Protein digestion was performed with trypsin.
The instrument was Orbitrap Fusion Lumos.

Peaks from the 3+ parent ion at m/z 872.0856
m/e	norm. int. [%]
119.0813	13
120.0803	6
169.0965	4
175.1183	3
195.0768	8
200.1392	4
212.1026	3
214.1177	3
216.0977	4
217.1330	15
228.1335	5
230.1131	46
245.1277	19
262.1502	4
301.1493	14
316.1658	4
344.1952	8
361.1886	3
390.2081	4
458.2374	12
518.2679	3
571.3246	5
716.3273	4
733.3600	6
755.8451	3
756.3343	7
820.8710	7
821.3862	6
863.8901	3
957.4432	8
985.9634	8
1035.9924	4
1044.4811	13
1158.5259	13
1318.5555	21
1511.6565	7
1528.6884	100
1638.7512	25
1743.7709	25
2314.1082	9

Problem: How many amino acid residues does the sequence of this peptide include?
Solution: Peptide length = 23 residues.

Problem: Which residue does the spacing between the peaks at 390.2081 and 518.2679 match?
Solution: The two peaks differ by 128.0598; this matches glutamine (Q), residue mass 128.0586.

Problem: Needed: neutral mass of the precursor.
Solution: In daltons, 2613.235, from (m/z − 1.00728) × 3.

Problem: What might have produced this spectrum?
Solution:
#1 TQAPFVNLSQPLC[Carbamidomethyl]NSHSNTQQSR: 99%

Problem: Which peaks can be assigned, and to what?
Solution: 175.12: y1 | 262.15: y2 | 390.21: y3 | 518.27: y4 | 733.36: y6 | 957.44: y8 | 1044.48: y9 | 1158.53: y10 | 1318.56: y11 | 716.33: y12^2 | 1528.69: y13 | 1743.77: y15 | 985.96: y17^2 | 2314.11: y20 | 230.11: b2 | 301.15: b3 | 245.13: y2-NH3 | 1511.66: y13-NH3 | 755.85: y13-H2O^2 | 756.33: y13-NH3^2 | 1638.75: y14-H2O | 863.89: y15-NH3^2 | 212.10: b2-H2O | 169.10: int(AP) | 200.14: int(NL-CO) | 214.12: int(VN) | 216.10: int(SQ) | 228.13: int(NL) | 316.17: int(APF) | 344.20: int(PFV) | 361.19: int(FVN) | 458.24: int(PFVN) | 571.32: int(PFVNL) | 120.08: imm F